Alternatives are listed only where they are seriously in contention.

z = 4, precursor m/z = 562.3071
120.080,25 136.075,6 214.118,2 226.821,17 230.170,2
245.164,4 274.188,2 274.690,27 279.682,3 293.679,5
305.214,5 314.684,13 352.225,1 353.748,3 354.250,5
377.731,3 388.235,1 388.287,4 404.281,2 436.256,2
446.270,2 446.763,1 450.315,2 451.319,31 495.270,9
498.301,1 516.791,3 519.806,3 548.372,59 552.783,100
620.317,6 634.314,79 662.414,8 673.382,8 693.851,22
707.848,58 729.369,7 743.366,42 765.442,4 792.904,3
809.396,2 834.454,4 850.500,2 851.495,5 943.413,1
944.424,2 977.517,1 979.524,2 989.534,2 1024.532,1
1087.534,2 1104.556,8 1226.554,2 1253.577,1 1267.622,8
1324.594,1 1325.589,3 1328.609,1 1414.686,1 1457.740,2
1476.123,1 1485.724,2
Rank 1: [+304.2071]-RLENGDDYFAVNPK[+304.2071] (confident)
Modified residues: a TMTpro tag on the N-terminus and a TMTpro tag on K14
Molecular formula: C88[13C]14H158N22[15N]4O30
Theoretical neutral mass: 2245.1988 Da
Mass error: +0.2 ppm
Backbone bonds with an ion: 9 of 13
Neutral mass: 2245.199 Da
Identified fragments: 451.319: y1+; 548.372: y2+; 274.690: y2++; 662.414: y3+; 352.225: b3++; 989.534: b6+; 495.270: b6++; 1104.556: b7+; 552.783: b7++; 1267.622: b8+; 634.314: b8++; 1414.686: b9+; 707.848: b9++; 1485.724: b10+; 743.366: b10++; 792.904: b11++; 1087.534: b7-NH3+; 1457.740: a10+; 214.118: int(VN); 120.080: imm. F; 136.075: imm. Y; 305.214: cleaved tag

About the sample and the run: Digest: trypsin. The data come from Orbitrap Fusion Lumos.